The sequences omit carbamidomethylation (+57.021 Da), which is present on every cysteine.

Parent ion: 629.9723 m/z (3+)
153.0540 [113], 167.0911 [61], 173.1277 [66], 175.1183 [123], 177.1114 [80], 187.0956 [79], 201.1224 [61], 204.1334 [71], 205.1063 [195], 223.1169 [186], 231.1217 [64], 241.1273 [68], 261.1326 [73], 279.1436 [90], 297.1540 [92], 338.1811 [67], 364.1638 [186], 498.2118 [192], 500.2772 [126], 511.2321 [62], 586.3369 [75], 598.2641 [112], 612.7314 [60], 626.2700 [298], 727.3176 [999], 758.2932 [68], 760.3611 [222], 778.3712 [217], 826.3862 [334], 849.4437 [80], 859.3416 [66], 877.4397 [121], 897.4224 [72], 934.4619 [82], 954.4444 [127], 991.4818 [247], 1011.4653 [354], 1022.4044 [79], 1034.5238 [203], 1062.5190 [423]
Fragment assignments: 173.13 (internal-TV-CO), 175.12 (y1), 201.12 (internal-TV), 338.18 (y2), 364.16 (y5^2), 498.21 (y3), 626.27 (y4), 727.32 (y5), 760.36 (b6-H2O), 778.37 (b6), 826.39 (y6), 849.44 (a7), 877.44 (b7), 897.42 (y7), 934.46 (b8), 954.44 (y8), 991.48 (b9), 1011.47 (y9), 1034.52 (a10), 1062.52 (b10)
Assignment: EYRDLTVGGAVTQCYR
Assignment confidence: 0.99
Competing matches: nothing close
Error: +0.3 ppm | Share of listed intensity explained: 71% | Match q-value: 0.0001 | From protein: Large ribosomal subunit protein eL20 (RpL18A, P41093) | Location: 96-111 | Organism: Drosophila melanogaster | Observed mass: 1886.895 Da | Residues whose order the peaks leave open: E1-T6

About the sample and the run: Taxonomy: Drosophila melanogaster. Conditions of this sample: material: ovary; genotype: transgenic Zucchini-TurboID; treatment: bait: Zucchini-TurboID; extract: streptavidin-enriched biotinylated peptides. Digestion protease: trypsin. Spectra were recorded on Orbitrap Eclipse using HCD fragmentation.